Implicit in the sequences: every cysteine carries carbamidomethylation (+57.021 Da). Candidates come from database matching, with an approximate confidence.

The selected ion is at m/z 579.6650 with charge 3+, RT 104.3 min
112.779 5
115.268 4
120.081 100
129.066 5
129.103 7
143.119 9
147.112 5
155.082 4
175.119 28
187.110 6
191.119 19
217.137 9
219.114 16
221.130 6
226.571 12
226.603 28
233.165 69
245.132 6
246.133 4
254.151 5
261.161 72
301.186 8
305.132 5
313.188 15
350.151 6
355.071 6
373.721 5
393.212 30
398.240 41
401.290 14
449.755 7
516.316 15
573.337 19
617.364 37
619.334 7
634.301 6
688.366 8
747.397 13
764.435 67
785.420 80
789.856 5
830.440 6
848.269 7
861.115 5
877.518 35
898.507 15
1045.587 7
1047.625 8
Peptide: FAMLGVAGILFTDLLR - near certain
Elemental formula: C82H133N19O20S; Monoisotopic mass: 1735.9695 Da; Error: +2.1 ppm; Cleavages seen: 11 of 15; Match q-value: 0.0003; Measured neutral mass: 1735.973 Da; Order not shown by the fragments: F1-A2, L4-V6
What each peak is:
120.081 → Imm-F
129.066 → AG internal
175.119 → y1
191.119 → a2
217.137 → ML-28 internal
219.114 → b2
233.165 → LF-28 internal
245.132 → ML internal
261.161 → LF internal
350.151 → b3
401.290 → y3
516.316 → y4
617.364 → y5
619.334 → b6
747.397 → b8
764.435 → y6
877.518 → y7
1047.625 → y9

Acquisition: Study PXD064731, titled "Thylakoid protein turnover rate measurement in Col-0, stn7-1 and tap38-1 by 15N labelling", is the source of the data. Biological source: Arabidopsis thaliana. The study asks how state transitions affect thylakoid protein turnover in Arabidopsis. In vivo 15N labelling was used to measure turnover rates in wild type Col-0 and in stn7-1 and tap38-1 knockout mutants, which are locked in State I and State II respectively. Only two wild-type runs, at labelling time points T0 and T1, are present here. Sample conditions: strain: Col-0; genotype: wild type; treatment: 15N metabolic labelling. Cleavage enzyme: trypsin. MS2 spectra: HCD, acquired on Orbitrap Exploris 240.